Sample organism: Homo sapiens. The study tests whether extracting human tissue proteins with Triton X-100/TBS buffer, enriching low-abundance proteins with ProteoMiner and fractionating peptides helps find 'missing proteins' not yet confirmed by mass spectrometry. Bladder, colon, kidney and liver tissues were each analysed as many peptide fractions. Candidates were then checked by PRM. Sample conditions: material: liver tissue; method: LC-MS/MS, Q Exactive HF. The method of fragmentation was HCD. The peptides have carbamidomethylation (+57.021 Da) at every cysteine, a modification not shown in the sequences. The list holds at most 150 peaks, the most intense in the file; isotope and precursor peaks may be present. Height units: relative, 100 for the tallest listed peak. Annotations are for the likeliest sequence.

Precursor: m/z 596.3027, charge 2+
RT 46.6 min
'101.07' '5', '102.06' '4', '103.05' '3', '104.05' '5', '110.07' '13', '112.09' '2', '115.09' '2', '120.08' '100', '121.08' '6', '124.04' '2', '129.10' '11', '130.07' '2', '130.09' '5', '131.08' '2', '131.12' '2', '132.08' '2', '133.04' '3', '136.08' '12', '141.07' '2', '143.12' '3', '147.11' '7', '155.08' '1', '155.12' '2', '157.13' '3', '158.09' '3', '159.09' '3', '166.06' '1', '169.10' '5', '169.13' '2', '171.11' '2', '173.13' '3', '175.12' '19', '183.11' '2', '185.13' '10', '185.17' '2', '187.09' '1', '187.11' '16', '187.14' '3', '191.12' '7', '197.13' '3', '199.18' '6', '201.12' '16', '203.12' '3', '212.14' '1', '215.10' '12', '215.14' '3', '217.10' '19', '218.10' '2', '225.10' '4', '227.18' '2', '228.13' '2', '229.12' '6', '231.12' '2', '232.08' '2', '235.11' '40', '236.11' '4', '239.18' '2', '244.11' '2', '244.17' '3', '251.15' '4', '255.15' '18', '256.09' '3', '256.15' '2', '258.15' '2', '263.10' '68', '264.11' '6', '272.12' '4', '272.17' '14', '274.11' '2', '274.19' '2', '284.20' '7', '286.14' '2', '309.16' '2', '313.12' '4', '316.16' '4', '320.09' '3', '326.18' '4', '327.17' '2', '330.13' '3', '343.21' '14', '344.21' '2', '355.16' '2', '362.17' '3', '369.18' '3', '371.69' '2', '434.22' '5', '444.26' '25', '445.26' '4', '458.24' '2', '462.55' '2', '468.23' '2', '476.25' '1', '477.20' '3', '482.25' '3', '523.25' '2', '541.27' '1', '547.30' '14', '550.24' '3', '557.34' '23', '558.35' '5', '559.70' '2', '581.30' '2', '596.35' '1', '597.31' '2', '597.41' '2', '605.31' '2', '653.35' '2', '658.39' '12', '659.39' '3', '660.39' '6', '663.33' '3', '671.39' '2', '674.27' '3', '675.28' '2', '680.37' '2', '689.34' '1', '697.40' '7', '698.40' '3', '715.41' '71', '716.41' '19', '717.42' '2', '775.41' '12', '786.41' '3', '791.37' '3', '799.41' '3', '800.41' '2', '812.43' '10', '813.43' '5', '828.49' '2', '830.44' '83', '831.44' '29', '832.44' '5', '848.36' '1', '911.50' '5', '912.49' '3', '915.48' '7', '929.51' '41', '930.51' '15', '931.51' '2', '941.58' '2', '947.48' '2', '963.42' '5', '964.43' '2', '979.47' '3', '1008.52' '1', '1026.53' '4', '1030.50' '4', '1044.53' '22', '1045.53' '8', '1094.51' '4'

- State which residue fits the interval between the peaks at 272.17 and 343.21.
  gap=71.04; residue=alanine (A); residue mass=71.04

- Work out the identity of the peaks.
  112.09: imm(R-NH3)
120.08: imm(F)
121.08: imm(F)+i
158.09: y1-NH3
169.10: int AP
175.12: y1
187.14: int TL-CO
197.13: int TL-H2O
215.14: int TL
235.11: a2
236.11: a2+i
255.15: y2-NH3
256.09: int DGT-H2O
256.15: y2-NH3+i
263.10: b2
264.11: b2+i
272.17: y2
274.11: int DGT
326.18: y3-NH3
330.13: int DVD
343.21: y3
344.21: y3+i
362.17: b3
444.26: y4
445.26: y4+i
477.20: b4
557.34: y5
558.35: y5+i
658.39: y6
659.39: y6+i
697.40: y7-H2O
715.41: y7
716.41: y7+i
717.42: y7+2i
812.43: y8-H2O
813.43: y8-H2O+i
830.44: y8
831.44: y8+i
832.44: y8+2i
911.50: y9-H2O
929.51: y9
930.51: y9+i
931.51: y9+2i
1026.53: y10-H2O
1044.53: y10
1045.53: y10+i

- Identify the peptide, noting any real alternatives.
  FDVDGTLTAPR
Assignment confidence: near certain
Alternative assignments: none
Probably mixed in: VDGM(+15.99)DILCVR (2+), giving b2 215.10, b3 272.12, y2 274.19, y3 434.22, y4 547.30, y5 660.39, y6 775.41, y8 979.47